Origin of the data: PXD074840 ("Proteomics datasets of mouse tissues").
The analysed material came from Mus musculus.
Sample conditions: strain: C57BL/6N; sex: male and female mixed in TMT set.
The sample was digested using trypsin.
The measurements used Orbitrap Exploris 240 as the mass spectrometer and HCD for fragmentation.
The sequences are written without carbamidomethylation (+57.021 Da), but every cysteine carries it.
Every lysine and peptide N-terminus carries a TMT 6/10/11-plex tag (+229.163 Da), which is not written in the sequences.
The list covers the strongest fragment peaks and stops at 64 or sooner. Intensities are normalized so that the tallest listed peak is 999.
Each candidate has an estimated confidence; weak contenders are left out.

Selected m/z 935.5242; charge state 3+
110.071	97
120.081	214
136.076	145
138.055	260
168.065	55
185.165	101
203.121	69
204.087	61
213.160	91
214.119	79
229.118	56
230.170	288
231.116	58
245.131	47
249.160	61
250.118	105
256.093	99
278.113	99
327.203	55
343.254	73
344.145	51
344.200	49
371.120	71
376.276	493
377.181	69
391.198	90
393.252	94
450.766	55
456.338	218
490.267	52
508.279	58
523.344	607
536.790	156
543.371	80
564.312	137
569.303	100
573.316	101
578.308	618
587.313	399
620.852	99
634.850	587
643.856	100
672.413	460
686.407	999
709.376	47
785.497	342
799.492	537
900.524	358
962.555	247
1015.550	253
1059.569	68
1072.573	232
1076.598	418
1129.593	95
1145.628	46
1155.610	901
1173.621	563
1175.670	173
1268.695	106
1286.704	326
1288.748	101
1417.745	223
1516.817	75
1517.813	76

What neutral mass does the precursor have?
By the relation M = (m/z − 1.00728) × 3, M is 2803.551 Da.

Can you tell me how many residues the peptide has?
Number of residues: 20.

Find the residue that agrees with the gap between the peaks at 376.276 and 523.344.
The separation is 147.068, consistent with phenylalanine (F) at residue mass 147.068.

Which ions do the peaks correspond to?
Imm-F (120.081), Imm-Y (136.076), int(VL-CO) (185.165), int(MV-CO) (203.121), int(VL) (213.160), int(VN) (214.119), int(LD) (229.118), whole tag (230.170), int(MV) (231.116), int(LM) (245.131), int(NY-CO) (250.118), int(NY) (278.113), int(LVN) (327.203), b1 (343.254), int(LDD) (344.145), int(LMV) (344.200), y1 (376.276), int(VNY) (377.181), int(NYI) (391.198), b2 (456.338), int(LVNY) (490.267), y2 (523.344), b3 (543.371), b4 (672.413), y3 (686.407), b5 (785.497), y4 (799.492), b6 (900.524), y5 (962.555), b7 (1015.550), y6-NH3 (1059.569), b8 (1072.573), y6 (1076.598), a9 (1145.628), b9-H2O (1155.610), b9 (1173.621), y7 (1175.670), b10-H2O (1268.695), b10 (1286.704), y8 (1288.748), b11 (1417.745), b12 (1516.817), b12 isotope (1517.813)

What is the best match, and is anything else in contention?
LISELDDGTLMVLVNYIYFK (99%)

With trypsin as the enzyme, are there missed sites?
Count: 0.